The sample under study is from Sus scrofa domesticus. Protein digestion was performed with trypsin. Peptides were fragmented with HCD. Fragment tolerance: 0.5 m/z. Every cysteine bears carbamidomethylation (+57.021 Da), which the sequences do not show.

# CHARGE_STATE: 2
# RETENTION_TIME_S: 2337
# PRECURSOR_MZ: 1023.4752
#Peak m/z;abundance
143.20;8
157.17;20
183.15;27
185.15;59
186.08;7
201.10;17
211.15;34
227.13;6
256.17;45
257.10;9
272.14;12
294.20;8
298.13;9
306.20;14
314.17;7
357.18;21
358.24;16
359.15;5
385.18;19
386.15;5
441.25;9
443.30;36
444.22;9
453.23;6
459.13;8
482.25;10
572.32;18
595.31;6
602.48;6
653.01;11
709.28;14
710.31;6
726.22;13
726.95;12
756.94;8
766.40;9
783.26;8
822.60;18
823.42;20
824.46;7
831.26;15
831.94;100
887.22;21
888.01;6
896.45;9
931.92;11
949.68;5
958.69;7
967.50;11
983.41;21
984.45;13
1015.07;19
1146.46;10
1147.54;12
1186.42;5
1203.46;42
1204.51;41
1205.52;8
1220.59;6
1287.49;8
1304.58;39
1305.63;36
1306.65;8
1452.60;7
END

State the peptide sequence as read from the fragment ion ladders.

Given a precursor m/z of 1023.4752 and a charge of 2+, the neutral mass equals 2044.936 Da.

y-ion ladder, read starting at the C-terminus, from H2O plus a proton (19.018):
y2 306.20: +287.18 = maybe M + R, or T + W; order not shown
y3 443.30: +137.10 = H
y4 572.32: +129.02 = E
y5 709.28: +136.96 = H
y6 823.42: +114.14 = N
y7 983.41: +159.99 = C(+57.02)
y8 1146.46: +163.05 = Y
y9 1203.46: +57.00 = G
y10 1304.58: +101.12 = T
Delta mass, final y ion to intact peptide (MH+): 741.36 = unidentified residues

b ladder as read from the N-terminus, with a proton (1.007) as the base:
b2 185.15: +184.14 = maybe A + L/I, or P + S; order not shown
b3 256.17: +71.02 = A
b4 385.18: +129.01 = E
b5 482.25: +97.07 = P
b6 595.31: +113.06 = L/I

Joining the ladders at b 595.31 and y 1304.58: 147.06 = F

So far the sequence reads <184.14>AEPLFTGYCNHEH<287.18>, with masses in place of the unread parts. L is written for L/I.

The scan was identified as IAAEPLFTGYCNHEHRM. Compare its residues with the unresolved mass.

184.14 Da is IA, whose residues add up to 184.121.
287.18 Da is RM, whose residues add up to 287.142.
Whole peptide: calculated 2044.925 Da, measured 2044.936.

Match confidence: very strong
Fragment annotation:
306.20: y2 +RM
443.30: y3 +H
572.32: y4 +E
709.28: y5 +H
823.42: y6 +N
983.41: y7 +C
1146.46: y8 +Y
1203.46: y9 +G
602.48: y9++
1304.58: y10 +T
653.01: y10++
185.15: b2 +IA
256.17: b3 +A
385.18: b4 +E
482.25: b5 +P
595.31: b6 +L
1186.42: y9-NH3
1287.49: y10-NH3
822.60: y13-H2O++
157.17: a2
357.18: a4
386.15: b4 M+1
444.22: y3 M+1
710.31: y5 M+1
824.46: y6 M+1
984.45: y7 M+1
1305.63: y10 M+1